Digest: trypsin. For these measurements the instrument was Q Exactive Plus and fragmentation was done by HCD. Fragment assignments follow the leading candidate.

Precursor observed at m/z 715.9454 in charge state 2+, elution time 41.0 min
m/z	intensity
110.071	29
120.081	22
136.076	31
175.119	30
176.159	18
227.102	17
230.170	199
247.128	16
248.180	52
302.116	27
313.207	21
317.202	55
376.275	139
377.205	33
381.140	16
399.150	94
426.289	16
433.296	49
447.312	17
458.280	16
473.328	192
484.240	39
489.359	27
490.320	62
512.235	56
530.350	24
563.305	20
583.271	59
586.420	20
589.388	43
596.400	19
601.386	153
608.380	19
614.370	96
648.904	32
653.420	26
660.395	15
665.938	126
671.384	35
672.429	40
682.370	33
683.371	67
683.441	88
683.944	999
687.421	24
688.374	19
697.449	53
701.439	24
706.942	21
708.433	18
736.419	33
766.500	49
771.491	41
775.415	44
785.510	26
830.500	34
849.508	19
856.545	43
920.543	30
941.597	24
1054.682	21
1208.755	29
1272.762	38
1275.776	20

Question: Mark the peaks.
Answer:
376.28 y1+ +K[+229.1629]
433.30 y2+ +G
601.39 y4+ +PA
771.49 y6+ +GL
941.60 y8+ +GL
1054.68 y9+ +L
377.21 b1+ +[+229.1629]-M[+15.9949]
660.40 b4+ +LGL
830.50 b6+ +GL
697.45 y5-NH3+
426.29 b2-CH4SO+
596.40 b4-CH4SO+
653.42 b5-CH4SO+
766.50 b6-CH4SO+
683.94 parent-CH4SO++
706.94 parent-H2O++
230.17 tag ion

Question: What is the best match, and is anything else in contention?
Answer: {"[+229.1629]-M[+15.9949]LGLGLPAGK[+229.1629]": "very high"}

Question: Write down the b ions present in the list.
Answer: b1, b4 and b6.

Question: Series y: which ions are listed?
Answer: y1, y2, y4, y6, y8 and y9.

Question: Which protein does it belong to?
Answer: Aminotransferase class V-fold PLP-dependent enzyme (E8L03_05580, A0ABX6NCW0), residues 324 to 333 (not unique: other genes encoding it, 1).

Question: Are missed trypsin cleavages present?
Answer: There are none.